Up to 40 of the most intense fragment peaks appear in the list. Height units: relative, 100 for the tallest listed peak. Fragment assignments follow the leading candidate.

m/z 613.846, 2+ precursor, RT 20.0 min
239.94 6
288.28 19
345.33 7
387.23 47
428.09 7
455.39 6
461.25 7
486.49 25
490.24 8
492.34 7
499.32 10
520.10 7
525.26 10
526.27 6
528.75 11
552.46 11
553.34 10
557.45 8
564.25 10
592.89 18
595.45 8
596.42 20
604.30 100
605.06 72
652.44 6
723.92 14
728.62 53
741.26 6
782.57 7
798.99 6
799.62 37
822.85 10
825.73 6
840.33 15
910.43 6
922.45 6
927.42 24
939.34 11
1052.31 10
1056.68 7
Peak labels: y7 at 728.62, y3 at 387.23, y8 at 799.62, y4 at 486.49, y9 at 927.42, b6-NH3 or y6-H2O at 596.42, y2 at 288.28, b9 at 840.33, y10++ at 528.75, b10 at 939.34, y11++ at 564.25, b5 at 499.32, b6-H2O at 595.45, y5 at 557.45, y10 at 1056.68, b4 at 428.09, y8-NH3 at 782.57, b10-NH3 at 922.45, b8 at 741.26, y9-NH3 at 910.43, b7-H2O at 652.44
Possible sequences: {"VAEQANGAVVLR": "99%"}
Mods: none
Chemical formula: C52H91N17O17
Calculated mass: 1225.6779 Da
Bonds covered: 9 of 11
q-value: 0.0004
Protein: Polyribonucleotide nucleotidyltransferase (pnp, A0A136WDG9)
Protein positions: 21-32
Observed mass: 1225.677 Da

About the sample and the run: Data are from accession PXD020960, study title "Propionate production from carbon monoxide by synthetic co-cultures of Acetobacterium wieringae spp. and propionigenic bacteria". Organisms in this study: Acetobacterium wieringae and Anaerotignum neopropionicum DSM 3847. The study asks how a synthetic co-culture of the carboxydotrophic acetogen Acetobacterium wieringae strain JM and the propionigenic Anaerotignum neopropionicum converts carbon monoxide into propionate. Co-cultures grown on CO with acetate were sampled for proteomics at the acetogenic phase (day 4) and at later propionigenic phases (days 11 and 15); gel lanes were cut into slices and measured separately. Sample conditions: strain: Acetobacterium wieringae strain JM + Anaerotignum neopropionicum DSM 3847; material: cell pellet; treatment: carbon monoxide with 20 mM acetate; medium: basal medium with 1 mM formate, 0.1 g/L yeast extract, 20 mM acetate, CO/N2/CO2 (50:30:20) headspace; time: day 15; extract: SDS lysate, in-gel trypsin digest; fraction: gel slice 2. Digestion protease: trypsin. MS/MS on LTQ Orbitrap, fragmentation by CID. Fragment m/z values are accurate only to about 0.5.